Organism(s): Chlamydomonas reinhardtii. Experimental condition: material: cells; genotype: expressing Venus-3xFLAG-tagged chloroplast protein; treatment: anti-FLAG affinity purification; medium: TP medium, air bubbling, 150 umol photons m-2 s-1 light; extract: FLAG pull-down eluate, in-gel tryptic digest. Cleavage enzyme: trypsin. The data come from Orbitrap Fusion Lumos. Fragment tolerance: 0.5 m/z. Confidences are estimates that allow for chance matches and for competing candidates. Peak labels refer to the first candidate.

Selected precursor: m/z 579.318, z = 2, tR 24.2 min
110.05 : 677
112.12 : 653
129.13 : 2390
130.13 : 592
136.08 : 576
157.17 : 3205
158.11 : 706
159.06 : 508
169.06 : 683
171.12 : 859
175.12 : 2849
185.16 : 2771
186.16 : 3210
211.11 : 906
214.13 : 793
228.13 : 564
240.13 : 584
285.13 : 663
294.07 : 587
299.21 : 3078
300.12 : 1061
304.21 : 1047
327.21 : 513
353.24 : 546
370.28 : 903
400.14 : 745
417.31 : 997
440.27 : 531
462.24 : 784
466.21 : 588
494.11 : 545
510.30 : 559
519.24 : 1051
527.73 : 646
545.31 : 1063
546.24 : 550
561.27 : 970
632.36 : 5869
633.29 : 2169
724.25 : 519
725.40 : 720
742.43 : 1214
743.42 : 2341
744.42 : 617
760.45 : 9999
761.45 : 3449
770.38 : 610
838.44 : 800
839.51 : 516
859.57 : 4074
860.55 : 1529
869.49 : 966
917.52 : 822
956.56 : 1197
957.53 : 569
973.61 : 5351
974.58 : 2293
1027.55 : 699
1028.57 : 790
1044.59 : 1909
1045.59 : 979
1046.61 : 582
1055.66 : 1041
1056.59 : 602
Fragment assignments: 175.12 -> y1+, 304.21 -> y2+, 417.31 -> y3+, 545.31 -> y4+, 632.36 -> y5+, 760.45 -> y6+, 859.57 -> y7+, 973.61 -> y8+, 1044.59 -> y9+, 185.16 -> b2+, 299.21 -> b3+, 742.43 -> y6-H2O+, 743.42 -> y6-NH3+, 956.56 -> y8-NH3+, 1027.55 -> y9-NH3+, 370.28 -> a4+, 157.17 -> a2+ or y1-H2O+, 633.29 -> y5+ 13C, 744.42 -> y6-NH3+ 13C, 761.45 -> y6+ 13C, 860.55 -> y7+ 13C, 957.53 -> y8-NH3+ 13C, 974.58 -> y8+ 13C, 1045.59 -> y9+ 13C
Ranking:
  LANVQSQLER | 99%
Theoretical neutral mass: 1156.6200 Da
Share of listed intensity explained: 65%
Bonds covered: 9 of 9
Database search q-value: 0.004
Observed mass: 1156.621 Da